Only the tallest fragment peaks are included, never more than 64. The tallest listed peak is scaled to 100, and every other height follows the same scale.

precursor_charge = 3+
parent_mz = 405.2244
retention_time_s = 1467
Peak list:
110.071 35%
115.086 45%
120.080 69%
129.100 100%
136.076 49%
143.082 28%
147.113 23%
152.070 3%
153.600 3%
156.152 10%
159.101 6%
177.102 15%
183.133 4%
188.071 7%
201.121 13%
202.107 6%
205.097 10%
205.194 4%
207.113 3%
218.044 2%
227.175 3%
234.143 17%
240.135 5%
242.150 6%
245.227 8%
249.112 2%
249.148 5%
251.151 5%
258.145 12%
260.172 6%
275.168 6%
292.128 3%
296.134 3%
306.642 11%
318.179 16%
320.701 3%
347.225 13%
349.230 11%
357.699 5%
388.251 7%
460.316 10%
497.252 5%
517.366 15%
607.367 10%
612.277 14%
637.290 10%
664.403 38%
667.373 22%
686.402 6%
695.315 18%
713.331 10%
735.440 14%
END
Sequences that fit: {"[+26.0157]-LGHYDTLIQK": "75%"}
Annotation: 110.071 (imm(H)); 136.076 (imm(Y)); 147.113 (y1); 258.145 (y2-NH3); 275.168 (y2); 306.642 (b5^2); 388.251 (y3); 497.252 (b4); 612.277 (b5); 695.315 (b6-H2O); 713.331 (b6)

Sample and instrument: Protein cleavage by trypsin.